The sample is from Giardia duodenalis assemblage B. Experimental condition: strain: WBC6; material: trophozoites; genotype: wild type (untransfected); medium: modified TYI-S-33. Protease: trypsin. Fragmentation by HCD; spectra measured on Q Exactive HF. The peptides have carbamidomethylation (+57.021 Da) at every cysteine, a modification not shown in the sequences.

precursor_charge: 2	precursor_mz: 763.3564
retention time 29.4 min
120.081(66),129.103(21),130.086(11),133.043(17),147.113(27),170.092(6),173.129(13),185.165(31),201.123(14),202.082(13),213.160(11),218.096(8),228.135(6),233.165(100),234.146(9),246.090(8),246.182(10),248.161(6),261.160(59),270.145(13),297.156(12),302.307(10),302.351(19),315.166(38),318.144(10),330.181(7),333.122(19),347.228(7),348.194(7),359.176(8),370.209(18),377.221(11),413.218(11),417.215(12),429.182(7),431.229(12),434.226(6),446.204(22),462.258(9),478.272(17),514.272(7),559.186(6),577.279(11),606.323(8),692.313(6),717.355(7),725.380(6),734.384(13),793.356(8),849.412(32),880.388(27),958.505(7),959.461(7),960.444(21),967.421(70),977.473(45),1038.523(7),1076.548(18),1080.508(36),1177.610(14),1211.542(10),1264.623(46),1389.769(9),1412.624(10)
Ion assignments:
ion	m/z
y1-18	129.103
y1-17	130.086
y1	147.113
a2	173.129
b2	201.123
y2	234.146
b3-18	297.156
b3	315.166
int(SNM)	333.122
y3	347.228
int(NMI)	359.176
b4-17	429.182
b4	446.204
y4	462.258
y5	577.279
y6	692.313
y7	793.356
y8	880.388
y9	967.421
y10	1080.508
y11	1211.542
y13	1412.624
Best candidate: ISNMISSTDDDISK
Match probability: 50%
Alternative assignments: ISNMLSSTDDDISK, probability 50%
Leucine and isoleucine cannot be told apart here.
Measured neutral mass: 1524.698 Da
Another precursor seems to contribute: IFSTVQDQQTMVK (2+), giving y2 246.182, b2 261.160, b3 348.194, y3 377.221, y4 478.272, y5 606.323, y6 734.384, y7 849.412, y8 977.473, y11 1264.623